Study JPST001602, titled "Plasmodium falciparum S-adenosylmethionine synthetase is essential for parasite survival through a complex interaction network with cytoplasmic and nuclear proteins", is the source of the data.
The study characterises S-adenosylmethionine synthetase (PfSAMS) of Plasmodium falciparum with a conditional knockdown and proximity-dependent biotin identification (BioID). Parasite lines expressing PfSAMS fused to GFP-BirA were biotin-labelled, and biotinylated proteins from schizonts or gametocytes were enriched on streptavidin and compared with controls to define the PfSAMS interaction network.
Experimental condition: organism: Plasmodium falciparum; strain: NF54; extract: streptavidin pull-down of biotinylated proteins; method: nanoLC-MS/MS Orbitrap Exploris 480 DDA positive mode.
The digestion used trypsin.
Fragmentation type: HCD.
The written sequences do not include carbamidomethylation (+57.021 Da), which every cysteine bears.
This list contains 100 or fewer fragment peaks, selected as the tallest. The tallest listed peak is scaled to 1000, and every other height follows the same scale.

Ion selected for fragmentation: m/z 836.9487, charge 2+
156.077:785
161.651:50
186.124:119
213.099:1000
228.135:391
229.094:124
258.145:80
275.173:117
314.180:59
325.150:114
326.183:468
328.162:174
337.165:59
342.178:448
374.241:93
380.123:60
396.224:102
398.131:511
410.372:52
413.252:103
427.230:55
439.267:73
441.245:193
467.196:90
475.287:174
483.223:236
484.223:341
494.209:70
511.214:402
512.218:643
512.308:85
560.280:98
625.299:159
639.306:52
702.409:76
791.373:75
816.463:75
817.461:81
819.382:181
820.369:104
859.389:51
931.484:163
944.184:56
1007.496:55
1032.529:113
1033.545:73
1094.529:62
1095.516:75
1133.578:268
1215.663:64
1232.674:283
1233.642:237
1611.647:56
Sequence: INNVVTTN[Deamidated]NNITVQK
Confidence in the match: medium
Could also be: INNVVTTNN[Deamidated]NITVQK (very low)
Measured neutral mass: 1671.883 Da
Identified fragments (top candidate): 228.135 -> b2, 258.145 -> y2-NH3, 275.173 -> y2, 314.180 -> a3, 325.150 -> b3-NH3, 328.162 -> int NNV, 342.178 -> b3, 374.241 -> y3, 413.252 -> a4, 427.230 -> int NNVV, 441.245 -> b4, 475.287 -> y4, 702.409 -> y6, 816.463 -> y7, 931.484 -> y8, 1032.529 -> y9, 1133.578 -> y10